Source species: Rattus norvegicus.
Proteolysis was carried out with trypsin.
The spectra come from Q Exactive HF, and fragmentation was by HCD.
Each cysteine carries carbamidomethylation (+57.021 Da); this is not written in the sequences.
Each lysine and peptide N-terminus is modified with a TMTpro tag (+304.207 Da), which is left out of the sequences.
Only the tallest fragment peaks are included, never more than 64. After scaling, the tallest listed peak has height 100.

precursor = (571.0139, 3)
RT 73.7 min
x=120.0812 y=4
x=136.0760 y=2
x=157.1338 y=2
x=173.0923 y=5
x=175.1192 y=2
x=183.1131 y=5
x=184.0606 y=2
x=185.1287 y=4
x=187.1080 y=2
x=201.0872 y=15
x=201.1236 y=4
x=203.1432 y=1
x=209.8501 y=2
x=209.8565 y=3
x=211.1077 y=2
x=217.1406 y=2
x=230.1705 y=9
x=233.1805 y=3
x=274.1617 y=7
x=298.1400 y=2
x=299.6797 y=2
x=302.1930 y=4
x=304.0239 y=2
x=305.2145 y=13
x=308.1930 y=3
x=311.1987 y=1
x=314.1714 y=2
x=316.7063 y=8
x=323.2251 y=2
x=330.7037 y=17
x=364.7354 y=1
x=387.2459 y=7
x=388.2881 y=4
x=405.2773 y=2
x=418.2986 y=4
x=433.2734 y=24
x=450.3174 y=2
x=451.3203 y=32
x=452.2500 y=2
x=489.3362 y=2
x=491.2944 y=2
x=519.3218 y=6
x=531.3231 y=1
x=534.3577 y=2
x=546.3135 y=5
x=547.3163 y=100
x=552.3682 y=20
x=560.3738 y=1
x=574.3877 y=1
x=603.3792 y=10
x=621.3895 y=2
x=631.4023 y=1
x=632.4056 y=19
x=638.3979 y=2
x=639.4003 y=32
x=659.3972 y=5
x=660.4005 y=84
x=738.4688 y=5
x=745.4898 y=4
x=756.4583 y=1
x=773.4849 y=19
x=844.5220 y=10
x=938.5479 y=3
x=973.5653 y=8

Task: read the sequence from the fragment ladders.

Taking the precursor at m/z 571.0139 with its charge of 3+, we get a neutral mass of 1710.020 Da.

y ions: C-terminus first, starting mass water plus a proton (19.018):
y1 451.3203: +432.3025 = K(+304.21)
y2 552.3682: +101.0479 = T
y3 639.4003: +87.0321 = S
y4 738.4688: +99.0685 = V
y6 938.5479: +200.0791 = a gap (could be A + E, in either order)
The gap from the last y ion to the whole peptide (MH+) is 772.48, which corresponds to an unresolved gap

b ladder as read from the N-terminus, with a proton (1.007) as the base:
b1 433.2734: +432.2661 = Q with the terminal +304.21
b2 547.3163: +114.0429 = N
b3 660.4005: +113.0842 = L/I
b4 773.4849: +113.0844 = L/I
b5 844.5220: +71.0371 = A
b6 973.5653: +129.0433 = E

Assigned peptide QNLIAEVSTK, theoretical mass 1710.017 Da. The ladders do not distinguish L from I.

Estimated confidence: 0.99
Fragment ions: internal IA-CO = 157.1338, internal AE-CO = 173.0923, internal IA = 185.1287, internal VS = 187.1080, internal AE = 201.0872, intact tag = 305.2145, y3-H2O^2 = 311.1987, internal IAE = 314.1714, a1 = 405.2773, b1 = 433.2734, y1 = 451.3203, a2 = 519.3218, y2-H2O = 534.3577, b2 = 547.3163, y2 = 552.3682, y3-H2O = 621.3895, a3 = 632.4056, y3 = 639.4003, b3 = 660.4005, y4 = 738.4688, a4 = 745.4898, b4-NH3 = 756.4583, b4 = 773.4849, b5 = 844.5220, y6 = 938.5479, b6 = 973.5653